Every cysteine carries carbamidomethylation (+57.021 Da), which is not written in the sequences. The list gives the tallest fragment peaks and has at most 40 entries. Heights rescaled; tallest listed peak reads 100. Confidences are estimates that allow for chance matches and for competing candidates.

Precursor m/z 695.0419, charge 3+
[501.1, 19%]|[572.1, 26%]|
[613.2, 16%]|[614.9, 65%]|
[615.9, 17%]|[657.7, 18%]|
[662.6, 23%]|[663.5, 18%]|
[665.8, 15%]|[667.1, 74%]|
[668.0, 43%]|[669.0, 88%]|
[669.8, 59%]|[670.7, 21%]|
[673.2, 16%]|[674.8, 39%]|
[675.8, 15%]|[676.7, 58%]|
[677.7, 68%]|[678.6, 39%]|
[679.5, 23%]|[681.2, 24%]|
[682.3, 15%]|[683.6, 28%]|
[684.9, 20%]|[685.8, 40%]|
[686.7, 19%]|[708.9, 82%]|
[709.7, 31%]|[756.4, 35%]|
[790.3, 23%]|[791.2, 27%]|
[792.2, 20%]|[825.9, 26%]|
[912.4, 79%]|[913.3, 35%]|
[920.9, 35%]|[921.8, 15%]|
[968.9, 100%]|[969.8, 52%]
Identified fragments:
  501.1 y4
  572.1 y5
  708.9 y13²⁺
  790.3 y14²⁺
  825.9 y15²⁺
  667.1 b6
  756.4 b14²⁺
  912.4 b17²⁺
  968.9 b18²⁺
First choice: VGYIAYPSEVDGFLAQLLK
Conf.: 90%
Error: +0.1 ppm | Explained intensity: 32% | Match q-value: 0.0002 | Neutral mass: 2082.104 Da

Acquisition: Digestion of the proteins employed trypsin. Which fragmentation method? CID. The fragment scans are low resolution (about ±0.5 m/z).